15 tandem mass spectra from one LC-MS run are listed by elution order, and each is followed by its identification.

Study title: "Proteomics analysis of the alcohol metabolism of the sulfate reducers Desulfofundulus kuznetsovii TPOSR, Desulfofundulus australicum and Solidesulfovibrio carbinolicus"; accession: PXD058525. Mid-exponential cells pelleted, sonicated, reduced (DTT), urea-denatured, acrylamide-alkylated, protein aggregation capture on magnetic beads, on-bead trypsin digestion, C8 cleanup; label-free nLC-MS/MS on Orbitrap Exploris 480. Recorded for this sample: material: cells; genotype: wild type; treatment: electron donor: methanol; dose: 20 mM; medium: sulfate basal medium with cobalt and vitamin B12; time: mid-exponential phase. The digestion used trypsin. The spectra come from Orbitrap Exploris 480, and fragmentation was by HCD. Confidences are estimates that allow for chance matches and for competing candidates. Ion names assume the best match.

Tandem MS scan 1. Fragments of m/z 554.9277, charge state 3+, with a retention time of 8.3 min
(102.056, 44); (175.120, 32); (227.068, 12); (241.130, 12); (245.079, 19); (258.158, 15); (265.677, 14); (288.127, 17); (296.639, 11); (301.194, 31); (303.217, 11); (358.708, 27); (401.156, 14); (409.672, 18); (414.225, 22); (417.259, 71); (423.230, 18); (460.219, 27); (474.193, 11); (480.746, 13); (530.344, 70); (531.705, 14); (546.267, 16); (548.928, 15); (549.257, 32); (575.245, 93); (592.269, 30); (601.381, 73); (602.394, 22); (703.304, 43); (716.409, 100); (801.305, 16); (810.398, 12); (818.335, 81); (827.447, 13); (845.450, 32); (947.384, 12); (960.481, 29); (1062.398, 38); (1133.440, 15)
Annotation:
175.120,y1 +R
303.217,y2 +K
417.259,y3 +N
530.344,y4 +I
265.677,y4^2+
601.381,y5 +A
301.194,y5^2+
716.409,y6 +D
358.708,y6^2+
845.450,y7 +E
423.230,y7^2+
960.481,y8 +D
480.746,y8^2+
258.158,b2 +TR
460.219,b4 +SD
575.245,b5 +D
288.127,b5^2+
703.304,b6 +Q
818.335,b7 +D
409.672,b7^2+
947.384,b8 +E
474.193,b8^2+
1062.398,b9 +D
531.705,b9^2+
1133.440,b10 +A
827.447,y7-H2O
414.225,y7-H2O^2+
241.130,b2-NH3
801.305,b7-NH3
401.156,b7-NH3^2+
548.928,p-H2O^3+
549.257,p-NH3^3+
227.068,int. DE-H2O
245.079,int. DE
102.056,immonium E
First choice: TRSDDQDEDAINKR
Confidence: very high, 99%
Precursor error: +0.5 ppm
Matched intensity: 92%
Backbone bonds with an ion: 11 of 13
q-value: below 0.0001
Protein match: Adenylate kinase (adk, A0A4P6I2T3)

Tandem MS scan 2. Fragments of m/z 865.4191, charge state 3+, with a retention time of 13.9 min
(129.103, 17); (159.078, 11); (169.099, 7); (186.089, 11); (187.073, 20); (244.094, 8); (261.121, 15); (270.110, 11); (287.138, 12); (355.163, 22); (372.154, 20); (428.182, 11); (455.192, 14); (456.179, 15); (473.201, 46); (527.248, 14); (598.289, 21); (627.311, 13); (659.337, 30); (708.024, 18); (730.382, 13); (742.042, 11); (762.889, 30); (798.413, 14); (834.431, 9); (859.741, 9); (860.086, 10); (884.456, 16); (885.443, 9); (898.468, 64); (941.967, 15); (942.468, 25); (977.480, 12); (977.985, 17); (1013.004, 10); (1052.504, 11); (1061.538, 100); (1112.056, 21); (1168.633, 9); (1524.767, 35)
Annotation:
659.337,y7
730.382,y8 +A
898.468,y10 +PA
1168.633,y13 +AAK
1524.767,y17
762.889,y17^2+
798.413,y18^2+ +A
884.456,y20^2+ +TA
941.967,y21^2+ +D
977.480,y22^2+ +A
1013.004,y23^2+ +A
1061.538,y24^2+ +P
1112.056,y25^2+ +T
187.073,b2 +DA
244.094,b3 +G
372.154,b4 +Q
473.201,b5 +T
129.103,y1-H2O
455.192,b5-H2O
456.179,b5-NH3
159.078,a2
859.741,p-NH3^3+
169.099,int. PA
186.089,int. GQ
287.138,int. GQT
355.163,int. PAAD
428.182,int. PSGDA
527.248,int. PAADTA
942.468,y21^2+ 13C
977.985,y22^2+ 13C
First choice: DAGQTPAADTAAPSGDAAKPAAPGTDAAK
Confidence: very high, 99%
Precursor error: +3.8 ppm
Matched intensity: 83%
Backbone bonds with an ion: 14 of 28
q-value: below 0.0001
Protein match: Zinc finger/thioredoxin putative domain-containing protein (C3Y92_10140, A0A4P6HLJ9)

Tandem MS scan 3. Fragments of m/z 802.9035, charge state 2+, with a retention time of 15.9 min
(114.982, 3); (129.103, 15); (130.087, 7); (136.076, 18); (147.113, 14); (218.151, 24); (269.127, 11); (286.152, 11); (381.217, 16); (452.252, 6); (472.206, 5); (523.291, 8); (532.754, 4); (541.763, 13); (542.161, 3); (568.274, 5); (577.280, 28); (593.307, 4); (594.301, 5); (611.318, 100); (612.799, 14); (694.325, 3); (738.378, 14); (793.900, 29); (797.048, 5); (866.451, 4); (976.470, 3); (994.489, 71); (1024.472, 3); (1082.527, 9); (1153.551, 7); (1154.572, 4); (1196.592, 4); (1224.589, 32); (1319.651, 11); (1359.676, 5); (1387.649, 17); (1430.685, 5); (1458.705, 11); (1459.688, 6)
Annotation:
147.113,y1 +K
218.151,y2 +A
381.217,y3 +Y
452.252,y4 +A
523.291,y5 +A
994.489,y10
1319.651,y13 +PLD
738.378,y14^2+ +R
286.152,b2 +ER
611.318,b5 +PLD
866.451,b8 +PGT
1082.527,b10 +SE
541.763,b10^2+
1153.551,b11 +A
577.280,b11^2+
1224.589,b12 +A
612.799,b12^2+
1387.649,b13 +Y
694.325,b13^2+
1458.705,b14 +A
129.103,y1-H2O
130.087,y1-NH3
976.470,y10-H2O
269.127,b2-NH3
593.307,b5-H2O
532.754,b10-H2O^2+
568.274,b11-H2O^2+
1196.592,a12
793.900,p-H2O^2+
472.206,int. PGTSE
136.076,immonium Y
First choice: ERPLDPGTSEAAYAK
Confidence: very high, 99%
Precursor error: +5.1 ppm
Matched intensity: 93%
Backbone bonds with an ion: 9 of 14
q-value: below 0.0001
Protein match: Peptidoglycan-associated lipoprotein (pal, A0A4V0YR22)

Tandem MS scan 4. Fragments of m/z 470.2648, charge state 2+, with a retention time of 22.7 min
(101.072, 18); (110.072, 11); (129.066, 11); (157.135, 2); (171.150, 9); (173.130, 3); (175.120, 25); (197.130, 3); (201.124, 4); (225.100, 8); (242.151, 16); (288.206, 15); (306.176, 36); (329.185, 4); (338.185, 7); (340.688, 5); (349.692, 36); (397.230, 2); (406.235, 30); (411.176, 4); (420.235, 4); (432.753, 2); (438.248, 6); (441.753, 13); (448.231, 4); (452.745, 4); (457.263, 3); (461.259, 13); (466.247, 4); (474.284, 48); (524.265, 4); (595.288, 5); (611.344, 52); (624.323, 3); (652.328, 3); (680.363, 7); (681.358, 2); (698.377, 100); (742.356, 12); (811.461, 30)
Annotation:
175.120,y1 +R
288.206,y2 +I
474.284,y3 +W
611.344,y4 +H
306.176,y4^2+
698.377,y5 +S
349.692,y5^2+
811.461,y6 +L
406.235,y6^2+
441.753,y7^2+ +A
129.066,b2 +GA
242.151,b3 +L
329.185,b4 +S
466.247,b5 +H
652.328,b6 +W
457.263,y3-NH3
680.363,y5-H2O
340.688,y5-H2O^2+
397.230,y6-H2O^2+
448.231,b5-H2O
101.072,a2
438.248,a5
461.259,p-H2O^2+
173.130,int. LS-CO
201.124,int. LS
225.100,int. SH
338.185,int. LSH
411.176,int. SHW
524.265,int. LSHW
110.072,immonium H
First choice: GALSHWIR
Confidence: very high, 99%
Precursor error: +6.8 ppm
Matched intensity: 92%
Backbone bonds with an ion: 7 of 7
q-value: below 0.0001
Protein match: Periplasmic [NiFe] hydrogenase large subunit (C3Y92_13770, A0A4V0YR16)

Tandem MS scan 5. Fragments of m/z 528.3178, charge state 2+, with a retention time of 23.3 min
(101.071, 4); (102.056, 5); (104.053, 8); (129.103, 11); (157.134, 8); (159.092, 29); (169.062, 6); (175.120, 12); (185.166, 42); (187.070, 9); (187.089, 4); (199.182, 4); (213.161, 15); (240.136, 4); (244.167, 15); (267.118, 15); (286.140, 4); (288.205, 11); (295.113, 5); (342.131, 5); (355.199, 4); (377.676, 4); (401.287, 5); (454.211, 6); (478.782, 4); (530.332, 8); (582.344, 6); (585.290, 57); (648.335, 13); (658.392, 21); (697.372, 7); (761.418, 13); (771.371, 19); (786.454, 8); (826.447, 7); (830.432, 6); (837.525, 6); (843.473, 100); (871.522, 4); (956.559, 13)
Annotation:
175.120,y1 +R
288.205,y2 +L
401.287,y3 +L
530.332,y4 +E
658.392,y5 +Q
786.454,y6 +Q
843.473,y7 +G
956.559,y8 +L
478.782,y8^2+
213.161,b2 +VL
826.447,y7-NH3
185.166,a2
101.071,immonium Q
102.056,immonium E
First choice: VLGQQELLR
Confidence: very high, 99%
Precursor error: +7.1 ppm
Matched intensity: 49%
Backbone bonds with an ion: 8 of 8
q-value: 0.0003
Protein match: Clp protease (C3Y92_17615, A0A4V0YR88)

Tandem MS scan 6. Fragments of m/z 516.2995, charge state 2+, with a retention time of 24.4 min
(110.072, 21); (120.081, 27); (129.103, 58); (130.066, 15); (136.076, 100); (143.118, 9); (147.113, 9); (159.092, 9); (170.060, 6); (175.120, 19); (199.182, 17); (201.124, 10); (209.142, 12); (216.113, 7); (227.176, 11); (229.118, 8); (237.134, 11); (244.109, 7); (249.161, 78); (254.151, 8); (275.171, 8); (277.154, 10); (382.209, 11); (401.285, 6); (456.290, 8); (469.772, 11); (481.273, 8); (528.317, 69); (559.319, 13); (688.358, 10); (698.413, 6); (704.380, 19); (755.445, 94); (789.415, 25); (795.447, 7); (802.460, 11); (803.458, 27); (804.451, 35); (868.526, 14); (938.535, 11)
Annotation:
147.113,y1 +K
275.171,y2 +Q
528.317,y5 +PGV
698.413,y7 +GL
755.445,y8 +G
868.526,y9 +L
277.154,b2 +YL
129.103,y1-H2O
249.161,a2
254.151,int. PGV
382.209,int. PGVQ
136.076,immonium Y
First choice: YLGGLPGVQK
Confidence: very high, 99%
Precursor error: +3.2 ppm
Matched intensity: 55%
Backbone bonds with an ion: 6 of 9
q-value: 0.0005
Protein match: FAD-binding oxidoreductase (C3Y92_05360, A0A4P6HLB4)

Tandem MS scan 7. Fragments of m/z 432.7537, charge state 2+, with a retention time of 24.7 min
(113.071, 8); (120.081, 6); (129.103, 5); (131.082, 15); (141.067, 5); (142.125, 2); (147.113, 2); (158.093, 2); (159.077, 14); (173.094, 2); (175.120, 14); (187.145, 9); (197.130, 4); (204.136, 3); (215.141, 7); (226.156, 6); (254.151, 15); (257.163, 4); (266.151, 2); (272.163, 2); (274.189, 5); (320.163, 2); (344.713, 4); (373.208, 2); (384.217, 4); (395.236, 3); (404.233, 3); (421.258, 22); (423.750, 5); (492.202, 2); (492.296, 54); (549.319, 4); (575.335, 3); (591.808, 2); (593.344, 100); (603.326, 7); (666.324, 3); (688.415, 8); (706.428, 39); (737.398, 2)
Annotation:
175.120,y1 +R
274.189,y2 +V
421.258,y3 +F
492.296,y4 +A
593.344,y5 +T
706.428,y6 +L
159.077,b2 +GT
272.163,b3 +L
373.208,b4 +T
158.093,y1-NH3
257.163,y2-NH3
404.233,y3-NH3
575.335,y5-H2O
688.415,y6-H2O
344.713,y6-H2O^2+
395.236,y7-H2O^2+
141.067,b2-H2O
254.151,b3-H2O
131.082,a2
423.750,p-H2O^2+
173.094,int. TA
187.145,int. TL-CO
197.130,int. TL-H2O
215.141,int. TL
320.163,int. TAF
120.081,immonium F
First choice: GTLTAFVR
Confidence: very high, 99%
Precursor error: +7.3 ppm
Matched intensity: 87%
Backbone bonds with an ion: 6 of 7
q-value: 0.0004
Protein match: Phenylalanine--tRNA ligase alpha subunit (pheS, A0A4P6HMY0)

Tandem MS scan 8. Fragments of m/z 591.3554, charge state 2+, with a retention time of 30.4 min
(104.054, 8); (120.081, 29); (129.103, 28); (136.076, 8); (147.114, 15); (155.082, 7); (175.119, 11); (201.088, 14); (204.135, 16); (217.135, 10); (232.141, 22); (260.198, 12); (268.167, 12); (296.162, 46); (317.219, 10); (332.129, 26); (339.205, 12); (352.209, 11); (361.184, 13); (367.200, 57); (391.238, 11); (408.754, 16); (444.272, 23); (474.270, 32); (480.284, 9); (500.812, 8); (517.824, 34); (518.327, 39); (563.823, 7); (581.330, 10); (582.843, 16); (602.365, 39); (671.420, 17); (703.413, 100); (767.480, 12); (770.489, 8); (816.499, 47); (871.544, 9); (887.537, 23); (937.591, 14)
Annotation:
147.114,y1 +K
204.135,y2 +G
317.219,y3 +I
767.480,y7
937.591,y9 +GL
517.824,y10^2+ +P
129.103,y1-H2O
217.135,a2
582.843,p-NH3^2+
120.081,immonium F
518.327,y10^2+ 13C
First choice: FPGLTLHVIGK
Confidence: high, 90%
Precursor error: -0.5 ppm
Matched intensity: 27%
Backbone bonds with an ion: 6 of 10
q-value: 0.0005
Protein match: Glycosyl transferase (C3Y92_01350, A0A4P6HGS8)

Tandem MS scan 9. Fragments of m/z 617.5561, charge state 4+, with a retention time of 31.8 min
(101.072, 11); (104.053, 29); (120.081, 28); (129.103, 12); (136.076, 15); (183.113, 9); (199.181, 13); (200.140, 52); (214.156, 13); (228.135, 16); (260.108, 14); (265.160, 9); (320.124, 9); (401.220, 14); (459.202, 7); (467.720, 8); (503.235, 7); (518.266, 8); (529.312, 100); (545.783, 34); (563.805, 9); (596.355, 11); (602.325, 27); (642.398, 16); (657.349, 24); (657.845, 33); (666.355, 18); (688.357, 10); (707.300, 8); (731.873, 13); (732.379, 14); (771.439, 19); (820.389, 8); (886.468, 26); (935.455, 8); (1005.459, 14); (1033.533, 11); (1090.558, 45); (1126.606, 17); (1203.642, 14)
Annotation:
529.312,y4
265.160,y4^2+
642.398,y5 +I
771.439,y6 +E
886.468,y7 +D
1033.533,y8 +F
1090.558,y9 +G
545.783,y9^2+
1203.642,y10 +I
602.325,y10^2+
666.355,y11^2+ +Q
731.873,y12^2+ +M
228.135,b2 +NL
820.389,b7
467.720,b8^2+ +N
1005.459,b9 +A
503.235,b9^2+
129.103,y1-H2O
657.349,y11-H2O^2+
657.845,y11-NH3^2+
459.202,b8-NH3^2+
200.140,a2
260.108,int. MQ
320.124,int. GFD
101.072,immonium Q
104.053,immonium M
120.081,immonium F
136.076,immonium Y
732.379,y12^2+ 13C
First choice: NLEKDGYNAMQIGFDEIPERK
Confidence: very high, 99%
Precursor error: +4.2 ppm
Matched intensity: 84%
Backbone bonds with an ion: 12 of 20
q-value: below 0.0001
Protein match: Large ribosomal subunit protein uL3 (rplC, A0A4P6HMJ8)

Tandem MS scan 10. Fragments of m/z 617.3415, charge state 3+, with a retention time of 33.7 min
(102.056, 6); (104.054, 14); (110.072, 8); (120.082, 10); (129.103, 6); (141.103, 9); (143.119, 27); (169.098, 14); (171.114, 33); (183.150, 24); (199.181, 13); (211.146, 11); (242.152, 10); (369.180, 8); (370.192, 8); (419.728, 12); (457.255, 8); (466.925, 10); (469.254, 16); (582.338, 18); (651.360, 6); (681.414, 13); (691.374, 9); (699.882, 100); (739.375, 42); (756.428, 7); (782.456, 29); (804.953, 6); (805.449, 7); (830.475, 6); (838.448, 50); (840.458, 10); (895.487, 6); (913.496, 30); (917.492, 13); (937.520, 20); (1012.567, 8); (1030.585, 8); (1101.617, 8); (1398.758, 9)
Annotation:
469.254,y5
582.338,y6 +L
681.414,y7 +V
782.456,y8 +T
913.496,y9 +M
457.255,y9^2+
1012.567,y10 +V
739.375,b7
370.192,b7^2+
838.448,b8 +V
419.728,b8^2+
937.520,b9 +V
691.374,b13^2+
129.103,y1-H2O
895.487,y9-H2O
102.056,a1
141.103,int. PA-CO
169.098,int. PA
104.054,immonium M
110.072,immonium H
First choice: EGRPAVEVVMTVLHAGGK
Confidence: high, 90%
Precursor error: +7.9 ppm
Matched intensity: 50%
Backbone bonds with an ion: 7 of 17
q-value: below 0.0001
Protein match: DNA gyrase subunit B (gyrB, A0A4V0YQB4)
Probable co-eluting peptide: GLAPIPAEALSLNKNWR (3+), giving b2 171.114, b3 242.152, y8 1030.585, y9 1101.617, y12 1398.758

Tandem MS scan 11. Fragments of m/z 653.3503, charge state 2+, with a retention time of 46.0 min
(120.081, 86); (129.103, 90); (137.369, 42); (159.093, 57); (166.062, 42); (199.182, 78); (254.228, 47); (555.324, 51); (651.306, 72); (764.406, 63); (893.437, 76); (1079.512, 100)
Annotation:
651.306,y5
764.406,y6 +L
893.437,y7 +E
1079.512,y8 +W
199.182,a2
120.081,immonium F
159.093,immonium W
First choice: LLWELAEEFR
Confidence: high, 90%
Precursor error: +7.3 ppm
Matched intensity: 66%
Backbone bonds with an ion: 4 of 9
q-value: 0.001
Protein match: Chromosome segregation protein SMC (C3Y92_13550, A0A4V0YR12)

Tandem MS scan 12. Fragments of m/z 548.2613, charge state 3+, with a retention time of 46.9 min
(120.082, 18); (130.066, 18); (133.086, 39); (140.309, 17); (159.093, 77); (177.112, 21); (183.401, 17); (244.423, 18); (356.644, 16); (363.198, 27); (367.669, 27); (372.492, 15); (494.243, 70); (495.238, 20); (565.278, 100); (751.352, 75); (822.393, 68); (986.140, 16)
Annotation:
363.198,y3 +STR
494.243,y4 +M
565.278,y5 +A
751.352,y6 +W
822.393,y7 +A
367.669,y6-NH3^2+
120.082,immonium F
159.093,immonium W
First choice: ASSFDEAIAWAMSTR
Confidence: high, 90%
Precursor error: +9.9 ppm
Matched intensity: 70%
Backbone bonds with an ion: 5 of 14
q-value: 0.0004
Protein match: L-glutamate gamma-semialdehyde dehydrogenase (C3Y92_01280, A0A4V0YQD7)

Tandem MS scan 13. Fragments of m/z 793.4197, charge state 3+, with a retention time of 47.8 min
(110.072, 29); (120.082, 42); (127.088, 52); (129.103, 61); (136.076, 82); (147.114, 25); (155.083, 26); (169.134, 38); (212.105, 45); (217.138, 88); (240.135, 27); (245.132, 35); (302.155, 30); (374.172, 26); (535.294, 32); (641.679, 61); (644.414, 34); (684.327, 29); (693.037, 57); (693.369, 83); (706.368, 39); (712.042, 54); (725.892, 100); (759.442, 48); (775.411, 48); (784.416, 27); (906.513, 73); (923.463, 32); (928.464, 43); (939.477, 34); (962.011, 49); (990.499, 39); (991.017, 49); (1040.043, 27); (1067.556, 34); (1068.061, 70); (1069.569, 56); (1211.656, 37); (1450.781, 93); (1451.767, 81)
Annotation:
147.114,y1 +K
644.414,y5
759.442,y6 +D
906.513,y7 +F
1069.569,y8 +Y
535.294,y8^2+
1211.656,y10 +AA
1450.781,y13 +PAA
725.892,y13^2+
962.011,y17^2+
693.037,y19^3+ +PG
1067.556,y20^2+ +G
712.042,y20^3+
245.132,b2 +IM
302.155,b3 +G
928.464,b9
129.103,y1-H2O
217.138,a2
127.088,int. GP-CO
155.083,int. GP
212.105,int. GPG
240.135,int. PAA
374.172,int. PFE
120.082,immonium F
136.076,immonium Y
693.369,y19^3+ 13C
1068.061,y20^2+ 13C
First choice: IMGPGPFEVPAAAAYFDIIRDK
Confidence: very high, 99%
Precursor error: +9.8 ppm
Matched intensity: 72%
Backbone bonds with an ion: 10 of 21
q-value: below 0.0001
Protein match: Glycine--tRNA ligase beta subunit (glyS, A0A4P6HJZ1)

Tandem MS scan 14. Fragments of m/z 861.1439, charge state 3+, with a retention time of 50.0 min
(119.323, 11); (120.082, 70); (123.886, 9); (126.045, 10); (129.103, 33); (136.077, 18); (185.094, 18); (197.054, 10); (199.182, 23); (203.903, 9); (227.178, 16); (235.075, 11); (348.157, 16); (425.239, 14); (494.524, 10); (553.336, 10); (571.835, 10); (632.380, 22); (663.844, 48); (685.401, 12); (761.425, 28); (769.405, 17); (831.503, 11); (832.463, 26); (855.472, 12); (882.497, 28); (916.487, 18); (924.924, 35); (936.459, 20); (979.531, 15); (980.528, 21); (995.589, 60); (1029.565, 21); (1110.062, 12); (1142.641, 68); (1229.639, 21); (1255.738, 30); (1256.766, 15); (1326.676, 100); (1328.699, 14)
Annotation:
632.380,y6
761.425,y7 +E
832.463,y8 +A
979.531,y9 +F
1229.639,y11 +SY
1326.676,y12 +P
663.844,y12^2+
227.178,b2 +II
882.497,b8
995.589,b9 +L
1142.641,b10 +F
571.835,b10^2+
1255.738,b11 +I
129.103,y1-H2O
425.239,b4-H2O
553.336,b5-H2O
199.182,a2
855.472,p-NH3^3+
185.094,int. PS
348.157,int. PSY
120.082,immonium F
136.077,immonium Y
First choice: IISEKPDVLFIPSYFAEGAIIMK
Confidence: high, 90%
Precursor error: +7.2 ppm
Matched intensity: 72%
Backbone bonds with an ion: 10 of 22
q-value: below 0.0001
Protein match: Branched-chain amino acid ABC transporter substrate-binding protein (C3Y92_17500, A0A4P6HNV8)

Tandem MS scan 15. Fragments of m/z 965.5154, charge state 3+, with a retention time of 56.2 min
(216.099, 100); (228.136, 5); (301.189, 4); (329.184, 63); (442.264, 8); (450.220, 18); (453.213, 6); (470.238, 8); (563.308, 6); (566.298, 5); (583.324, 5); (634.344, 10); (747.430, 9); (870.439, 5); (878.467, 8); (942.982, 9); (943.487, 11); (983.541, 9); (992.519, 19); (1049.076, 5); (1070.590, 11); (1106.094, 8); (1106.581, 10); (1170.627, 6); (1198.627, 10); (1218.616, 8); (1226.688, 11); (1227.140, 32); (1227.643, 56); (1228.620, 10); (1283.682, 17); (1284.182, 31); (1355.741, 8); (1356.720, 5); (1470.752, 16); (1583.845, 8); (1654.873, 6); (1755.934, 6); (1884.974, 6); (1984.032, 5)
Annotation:
450.220,y4
563.308,y5 +L
634.344,y6 +A
747.430,y7 +L
1070.590,y10 +SHV
1226.688,y12 +GV
1355.741,y13 +E
1470.752,y14 +D
1583.845,y15 +I
1654.873,y16 +A
1755.934,y17 +T
878.467,y17^2+
1884.974,y18 +E
942.982,y18^2+
1984.032,y19 +V
992.519,y19^2+
1049.076,y20^2+ +I
1106.094,y21^2+ +N
1198.627,y23^2+ +GQ
1227.140,y24^2+ +G
1283.682,y25^2+ +L
216.099,b2 +TN
329.184,b3 +I
442.264,b4 +L
1218.616,y24-NH3^2+
301.189,a3
228.136,int. NI
943.487,y18^2+ 13C
1227.643,y24^2+ 13C
1284.182,y25^2+ 13C
First choice: TNILGGQNIVETAIDEGVSHVLALSTDK
Confidence: very high, 99%
Precursor error: +7.3 ppm
Matched intensity: 88%
Backbone bonds with an ion: 19 of 27
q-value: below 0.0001
Protein match: UDP-N-acetylglucosamine 4,6-dehydratase (Inverting) (pseB, A0A4P6HQN5)